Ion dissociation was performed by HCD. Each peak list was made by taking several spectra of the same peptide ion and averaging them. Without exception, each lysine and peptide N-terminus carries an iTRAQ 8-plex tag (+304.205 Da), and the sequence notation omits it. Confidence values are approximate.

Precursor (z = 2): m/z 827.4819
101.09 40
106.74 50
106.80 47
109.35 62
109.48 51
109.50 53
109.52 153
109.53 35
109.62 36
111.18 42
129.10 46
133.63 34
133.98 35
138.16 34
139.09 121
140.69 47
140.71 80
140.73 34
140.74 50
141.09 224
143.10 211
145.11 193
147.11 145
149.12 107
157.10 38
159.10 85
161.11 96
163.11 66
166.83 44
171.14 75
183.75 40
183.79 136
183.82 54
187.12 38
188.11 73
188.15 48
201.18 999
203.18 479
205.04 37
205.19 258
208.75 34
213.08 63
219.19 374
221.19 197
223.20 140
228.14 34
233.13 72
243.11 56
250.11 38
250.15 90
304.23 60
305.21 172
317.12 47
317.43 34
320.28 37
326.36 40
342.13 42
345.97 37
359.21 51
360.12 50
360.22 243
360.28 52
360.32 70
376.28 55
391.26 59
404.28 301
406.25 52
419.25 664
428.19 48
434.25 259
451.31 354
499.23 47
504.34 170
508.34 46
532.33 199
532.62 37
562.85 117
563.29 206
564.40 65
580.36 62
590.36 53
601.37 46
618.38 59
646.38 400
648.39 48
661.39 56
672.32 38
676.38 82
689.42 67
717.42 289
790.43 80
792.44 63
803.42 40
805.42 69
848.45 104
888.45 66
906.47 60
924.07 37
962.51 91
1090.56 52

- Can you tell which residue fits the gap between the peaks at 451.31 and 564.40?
  Delta = 113.09; match: leucine or isoleucine (L/I) (residue mass 113.08).

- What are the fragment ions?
  - 305.21: intact tag
- 317.12: internal NAM
- 391.26: a1
- 419.25: b1
- 451.31: y1
- 504.34: a2
- 532.33: b2
- 564.40: y2
- 618.38: a3
- 646.38: b3
- 689.42: a4
- 717.42: b4
- 848.45: b5
- 962.51: b6
- 1090.56: b7

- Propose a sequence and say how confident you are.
  - NLNAMNQLK | 99%

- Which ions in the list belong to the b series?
  b1, b2, b3, b4, b5, b6 and b7.